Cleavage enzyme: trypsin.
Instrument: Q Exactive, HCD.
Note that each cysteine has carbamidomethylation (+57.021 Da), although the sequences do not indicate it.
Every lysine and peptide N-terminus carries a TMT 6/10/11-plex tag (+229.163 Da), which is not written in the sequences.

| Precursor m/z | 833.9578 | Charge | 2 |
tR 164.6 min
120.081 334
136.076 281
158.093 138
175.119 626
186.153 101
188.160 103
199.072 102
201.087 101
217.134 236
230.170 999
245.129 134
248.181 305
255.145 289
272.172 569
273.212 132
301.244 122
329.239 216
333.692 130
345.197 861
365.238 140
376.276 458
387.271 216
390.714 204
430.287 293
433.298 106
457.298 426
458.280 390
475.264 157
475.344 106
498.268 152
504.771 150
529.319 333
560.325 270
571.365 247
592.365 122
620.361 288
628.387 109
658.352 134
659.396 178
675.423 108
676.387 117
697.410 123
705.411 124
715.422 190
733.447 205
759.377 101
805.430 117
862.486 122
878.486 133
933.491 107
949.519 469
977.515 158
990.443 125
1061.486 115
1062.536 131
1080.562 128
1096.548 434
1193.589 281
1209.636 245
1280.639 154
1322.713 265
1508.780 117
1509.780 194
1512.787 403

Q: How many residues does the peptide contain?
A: Its length is 13 residues.

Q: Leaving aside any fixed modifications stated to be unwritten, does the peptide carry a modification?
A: No, none to report.

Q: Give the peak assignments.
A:
- 175.119: y1+ +R
- 387.271: y3+ +LV
- 1096.548: y10+
- 1209.636: y11+ +I
- 1322.713: y12+ +L
- 345.197: b1+ +D
- 458.280: b2+ +L
- 571.365: b3+ +I
- 628.387: b4+ +G
- 715.422: b5+ +S
- 878.486: b6+ +Y
- 949.519: b7+ +A
- 1080.562: b8+ +M
- 1280.639: b10+ +AE
- 158.093: y1-NH3+
- 697.410: b5-H2O+
- 430.287: a2+
- 136.076: Y immonium
- 230.170: whole tag

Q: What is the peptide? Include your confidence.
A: DLIGSYAMAELVR, 99%

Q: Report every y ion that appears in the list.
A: y1, y3, y10, y11 and y12.